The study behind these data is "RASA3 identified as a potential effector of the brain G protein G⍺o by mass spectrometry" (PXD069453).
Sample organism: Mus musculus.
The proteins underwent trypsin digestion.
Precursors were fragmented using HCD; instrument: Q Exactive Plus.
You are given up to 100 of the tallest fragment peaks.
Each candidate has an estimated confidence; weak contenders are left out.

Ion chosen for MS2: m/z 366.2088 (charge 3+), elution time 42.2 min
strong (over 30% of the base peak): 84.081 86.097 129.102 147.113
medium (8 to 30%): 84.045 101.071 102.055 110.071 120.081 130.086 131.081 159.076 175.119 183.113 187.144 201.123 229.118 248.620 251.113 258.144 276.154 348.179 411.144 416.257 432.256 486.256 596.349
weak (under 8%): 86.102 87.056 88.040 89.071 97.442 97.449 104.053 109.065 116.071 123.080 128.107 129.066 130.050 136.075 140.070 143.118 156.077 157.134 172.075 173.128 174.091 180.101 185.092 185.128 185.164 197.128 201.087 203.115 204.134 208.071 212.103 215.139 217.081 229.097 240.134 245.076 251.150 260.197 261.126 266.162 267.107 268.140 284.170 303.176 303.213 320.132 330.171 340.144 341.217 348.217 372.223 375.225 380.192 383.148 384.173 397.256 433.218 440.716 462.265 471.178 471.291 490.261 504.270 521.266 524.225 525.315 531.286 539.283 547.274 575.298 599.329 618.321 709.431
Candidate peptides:
1) SAQTIAQLHK [0.99]
Calculated mass: 1095.6037 Da
Intensity explained: 41%
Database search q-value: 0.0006
Protein match: Transmembrane and coiled-coil domains protein 2 (Tmcc2, Q80W04)
Residues whose order the peaks leave open: S1-A2, Q3-T4
Explained peaks: {"147.113": "y1+ +K", "284.170": "y2+ +H", "397.256": "y3+ +L", "525.315": "y4+ +Q", "596.349": "y5+ +A", "709.431": "y6+ +I", "159.076": "b2+ +SA", "129.102": "y1-H2O+", "130.086": "y1-NH3+", "266.162": "y2-H2O+", "131.081": "a2+", "84.045": "Imm-Q-NH3", "84.081": "Imm-K-NH3", "86.097": "Imm-L/I", "101.071": "Imm-Q", "110.071": "Imm-H"}